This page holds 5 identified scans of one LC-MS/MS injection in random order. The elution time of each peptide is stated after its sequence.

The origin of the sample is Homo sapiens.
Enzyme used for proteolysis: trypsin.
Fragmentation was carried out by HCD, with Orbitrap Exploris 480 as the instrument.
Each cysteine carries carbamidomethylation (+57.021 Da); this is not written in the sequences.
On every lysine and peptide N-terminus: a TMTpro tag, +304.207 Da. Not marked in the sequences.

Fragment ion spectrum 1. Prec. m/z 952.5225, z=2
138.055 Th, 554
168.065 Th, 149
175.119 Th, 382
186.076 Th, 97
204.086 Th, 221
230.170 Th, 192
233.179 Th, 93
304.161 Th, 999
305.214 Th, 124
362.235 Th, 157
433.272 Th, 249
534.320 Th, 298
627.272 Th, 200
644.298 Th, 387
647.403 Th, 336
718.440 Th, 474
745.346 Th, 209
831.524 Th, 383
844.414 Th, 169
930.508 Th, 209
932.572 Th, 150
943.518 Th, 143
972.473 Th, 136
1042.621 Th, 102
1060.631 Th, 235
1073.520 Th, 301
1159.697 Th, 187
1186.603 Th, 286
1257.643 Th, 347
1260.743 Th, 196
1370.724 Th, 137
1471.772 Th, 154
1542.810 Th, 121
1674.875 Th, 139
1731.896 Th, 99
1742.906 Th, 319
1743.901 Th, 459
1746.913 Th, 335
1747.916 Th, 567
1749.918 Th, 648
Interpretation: GATLALTQVTPQDER
ID confidence: confident, 99%
Labelled peaks:
138.055 Th, 554 [none]
168.065 Th, 149 [none]
175.119 Th, 382 [y1]
186.076 Th, 97 [none]
204.086 Th, 221 [none]
230.170 Th, 192 [none]
233.179 Th, 93 [none]
304.161 Th, 999 [y2]
305.214 Th, 124 [intact tag]
362.235 Th, 157 [b1]
433.272 Th, 249 [b2]
534.320 Th, 298 [b3]
627.272 Th, 200 [y5-NH3]
644.298 Th, 387 [y5]
647.403 Th, 336 [b4]
718.440 Th, 474 [b5]
745.346 Th, 209 [y6]
831.524 Th, 383 [b6]
844.414 Th, 169 [y7]
930.508 Th, 209 [none]
932.572 Th, 150 [b7]
943.518 Th, 143 [prec-H2O++]
972.473 Th, 136 [y8]
1042.621 Th, 102 [b8-H2O]
1060.631 Th, 235 [b8]
1073.520 Th, 301 [y9]
1159.697 Th, 187 [b9]
1186.603 Th, 286 [y10]
1257.643 Th, 347 [y11]
1260.743 Th, 196 [b10]
1370.724 Th, 137 [y12]
1471.772 Th, 154 [y13]
1542.810 Th, 121 [y14]
1674.875 Th, 139 [none]
1731.896 Th, 99 [none]
1742.906 Th, 319 [none]
1743.901 Th, 459 [none]
1746.913 Th, 335 [none]
1747.916 Th, 567 [none]
1749.918 Th, 648 [none]
tR = 70.8 min

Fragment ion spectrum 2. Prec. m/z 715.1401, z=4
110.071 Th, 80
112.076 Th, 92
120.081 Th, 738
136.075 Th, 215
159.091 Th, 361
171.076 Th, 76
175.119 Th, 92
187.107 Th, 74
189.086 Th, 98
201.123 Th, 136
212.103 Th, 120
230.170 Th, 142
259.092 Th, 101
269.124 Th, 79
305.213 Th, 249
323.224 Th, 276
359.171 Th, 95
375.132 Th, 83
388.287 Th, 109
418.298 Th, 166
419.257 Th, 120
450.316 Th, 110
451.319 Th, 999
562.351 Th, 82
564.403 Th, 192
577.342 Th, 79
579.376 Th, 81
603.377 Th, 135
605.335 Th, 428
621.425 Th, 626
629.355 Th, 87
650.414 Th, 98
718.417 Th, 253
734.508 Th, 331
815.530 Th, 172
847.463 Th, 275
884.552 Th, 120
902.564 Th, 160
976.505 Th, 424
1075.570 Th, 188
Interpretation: NWIEEVTGM[+15.9949]SIGPNFQLGLK
ID confidence: confident, 99%
Labelled peaks:
110.071 Th, 80 [none]
112.076 Th, 92 [none]
120.081 Th, 738 [F immonium]
136.075 Th, 215 [none]
159.091 Th, 361 [W immonium]
171.076 Th, 76 [none]
175.119 Th, 92 [none]
187.107 Th, 74 [none]
189.086 Th, 98 [none]
201.123 Th, 136 [int. VT]
212.103 Th, 120 [int. PN]
230.170 Th, 142 [none]
259.092 Th, 101 [int. EE]
269.124 Th, 79 [int. GPN]
305.213 Th, 249 [intact tag]
323.224 Th, 276 [none]
359.171 Th, 95 [int. PNF]
375.132 Th, 83 [none]
388.287 Th, 109 [none]
418.298 Th, 166 [none]
419.257 Th, 120 [b1]
450.316 Th, 110 [none]
451.319 Th, 999 [y1]
562.351 Th, 82 [none]
564.403 Th, 192 [y2]
577.342 Th, 79 [a2]
579.376 Th, 81 [none]
603.377 Th, 135 [none]
605.335 Th, 428 [b2]
621.425 Th, 626 [y3]
629.355 Th, 87 [none]
650.414 Th, 98 [none]
718.417 Th, 253 [b3]
734.508 Th, 331 [y4]
815.530 Th, 172 [none]
847.463 Th, 275 [b4]
884.552 Th, 120 [none]
902.564 Th, 160 [none]
976.505 Th, 424 [b5]
1075.570 Th, 188 [b6]
tR = 104.5 min

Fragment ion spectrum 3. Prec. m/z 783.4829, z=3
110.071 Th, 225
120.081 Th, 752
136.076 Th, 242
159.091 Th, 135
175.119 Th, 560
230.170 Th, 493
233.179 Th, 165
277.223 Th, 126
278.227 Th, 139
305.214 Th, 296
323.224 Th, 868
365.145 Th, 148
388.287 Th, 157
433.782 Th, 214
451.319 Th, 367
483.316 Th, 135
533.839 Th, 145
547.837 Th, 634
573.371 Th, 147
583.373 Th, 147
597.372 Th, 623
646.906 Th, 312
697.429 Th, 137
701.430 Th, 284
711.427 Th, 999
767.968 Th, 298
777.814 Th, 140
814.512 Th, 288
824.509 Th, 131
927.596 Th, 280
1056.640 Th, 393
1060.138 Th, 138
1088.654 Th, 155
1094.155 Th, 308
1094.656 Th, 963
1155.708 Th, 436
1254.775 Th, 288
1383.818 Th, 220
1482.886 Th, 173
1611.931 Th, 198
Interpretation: KEVEVVEIIQATIIR
ID confidence: confident, 99%
Labelled peaks:
110.071 Th, 225 [none]
120.081 Th, 752 [none]
136.076 Th, 242 [none]
159.091 Th, 135 [none]
175.119 Th, 560 [y1]
230.170 Th, 493 [none]
233.179 Th, 165 [none]
277.223 Th, 126 [none]
278.227 Th, 139 [none]
305.214 Th, 296 [intact tag]
323.224 Th, 868 [none]
365.145 Th, 148 [none]
388.287 Th, 157 [none]
433.782 Th, 214 [b2++]
451.319 Th, 367 [none]
483.316 Th, 135 [b3++]
533.839 Th, 145 [none]
547.837 Th, 634 [b4++]
573.371 Th, 147 [y5]
583.373 Th, 147 [none]
597.372 Th, 623 [b5++]
646.906 Th, 312 [b6++]
697.429 Th, 137 [none]
701.430 Th, 284 [y6]
711.427 Th, 999 [b7++]
767.968 Th, 298 [b8++]
777.814 Th, 140 [prec-NH3+++]
814.512 Th, 288 [y7]
824.509 Th, 131 [b9++]
927.596 Th, 280 [y8]
1056.640 Th, 393 [y9]
1060.138 Th, 138 [none]
1088.654 Th, 155 [none]
1094.155 Th, 308 [none]
1094.656 Th, 963 [none]
1155.708 Th, 436 [y10]
1254.775 Th, 288 [y11]
1383.818 Th, 220 [y12]
1482.886 Th, 173 [y13]
1611.931 Th, 198 [y14]
tR = 102.6 min

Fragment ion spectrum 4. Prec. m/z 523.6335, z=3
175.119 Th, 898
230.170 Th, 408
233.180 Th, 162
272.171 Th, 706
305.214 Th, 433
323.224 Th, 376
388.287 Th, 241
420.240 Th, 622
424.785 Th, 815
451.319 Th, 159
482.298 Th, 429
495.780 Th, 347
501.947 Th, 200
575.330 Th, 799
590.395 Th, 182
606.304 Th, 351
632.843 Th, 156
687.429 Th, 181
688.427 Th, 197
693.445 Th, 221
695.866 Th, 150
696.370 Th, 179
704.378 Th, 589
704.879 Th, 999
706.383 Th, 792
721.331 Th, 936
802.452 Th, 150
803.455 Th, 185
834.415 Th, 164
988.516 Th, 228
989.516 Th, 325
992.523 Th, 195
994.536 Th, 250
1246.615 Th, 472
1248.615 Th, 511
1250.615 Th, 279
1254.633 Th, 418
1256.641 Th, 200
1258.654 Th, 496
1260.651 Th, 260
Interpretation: DADDLQKR
ID confidence: confident, 99%
Labelled peaks:
175.119 Th, 898 [y1]
230.170 Th, 408 [none]
233.180 Th, 162 [none]
272.171 Th, 706 [none]
305.214 Th, 433 [intact tag]
323.224 Th, 376 [none]
388.287 Th, 241 [none]
420.240 Th, 622 [b1]
424.785 Th, 815 [y4++]
451.319 Th, 159 [none]
482.298 Th, 429 [y5++]
495.780 Th, 347 [none]
501.947 Th, 200 [none]
575.330 Th, 799 [y7++]
590.395 Th, 182 [y2-NH3]
606.304 Th, 351 [b3]
632.843 Th, 156 [none]
687.429 Th, 181 [none]
688.427 Th, 197 [none]
693.445 Th, 221 [none]
695.866 Th, 150 [none]
696.370 Th, 179 [none]
704.378 Th, 589 [none]
704.879 Th, 999 [none]
706.383 Th, 792 [none]
721.331 Th, 936 [b4]
802.452 Th, 150 [none]
803.455 Th, 185 [none]
834.415 Th, 164 [b5]
988.516 Th, 228 [none]
989.516 Th, 325 [none]
992.523 Th, 195 [none]
994.536 Th, 250 [none]
1246.615 Th, 472 [none]
1248.615 Th, 511 [none]
1250.615 Th, 279 [none]
1254.633 Th, 418 [none]
1256.641 Th, 200 [none]
1258.654 Th, 496 [none]
1260.651 Th, 260 [none]
tR = 36.7 min

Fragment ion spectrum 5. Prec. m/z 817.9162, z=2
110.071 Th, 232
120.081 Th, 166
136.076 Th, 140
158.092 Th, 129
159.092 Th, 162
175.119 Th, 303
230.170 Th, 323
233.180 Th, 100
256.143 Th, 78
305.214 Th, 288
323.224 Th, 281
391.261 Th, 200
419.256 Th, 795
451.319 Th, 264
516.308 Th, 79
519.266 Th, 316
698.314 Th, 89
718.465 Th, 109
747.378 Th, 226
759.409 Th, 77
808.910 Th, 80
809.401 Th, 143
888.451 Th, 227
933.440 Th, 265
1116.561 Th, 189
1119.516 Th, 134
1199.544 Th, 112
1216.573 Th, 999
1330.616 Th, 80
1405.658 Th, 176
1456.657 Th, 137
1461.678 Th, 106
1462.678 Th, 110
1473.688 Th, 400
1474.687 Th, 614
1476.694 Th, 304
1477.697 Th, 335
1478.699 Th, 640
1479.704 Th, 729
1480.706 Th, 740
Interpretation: NPWGEVEWTGR
ID confidence: confident, 99%
Labelled peaks:
110.071 Th, 232 [none]
120.081 Th, 166 [none]
136.076 Th, 140 [none]
158.092 Th, 129 [y1-NH3]
159.092 Th, 162 [W immonium]
175.119 Th, 303 [y1]
230.170 Th, 323 [none]
233.180 Th, 100 [none]
256.143 Th, 78 [none]
305.214 Th, 288 [intact tag]
323.224 Th, 281 [none]
391.261 Th, 200 [a1]
419.256 Th, 795 [b1]
451.319 Th, 264 [none]
516.308 Th, 79 [b2]
519.266 Th, 316 [y4]
698.314 Th, 89 [int. PWGEVE]
718.465 Th, 109 [none]
747.378 Th, 226 [y6]
759.409 Th, 77 [b4]
808.910 Th, 80 [prec-H2O++]
809.401 Th, 143 [prec-NH3++]
888.451 Th, 227 [b5]
933.440 Th, 265 [y8]
1116.561 Th, 189 [b7]
1119.516 Th, 134 [y9]
1199.544 Th, 112 [y10-NH3]
1216.573 Th, 999 [y10]
1330.616 Th, 80 [none]
1405.658 Th, 176 [none]
1456.657 Th, 137 [none]
1461.678 Th, 106 [none]
1462.678 Th, 110 [none]
1473.688 Th, 400 [none]
1474.687 Th, 614 [none]
1476.694 Th, 304 [none]
1477.697 Th, 335 [none]
1478.699 Th, 640 [none]
1479.704 Th, 729 [none]
1480.706 Th, 740 [none]
tR = 79.8 min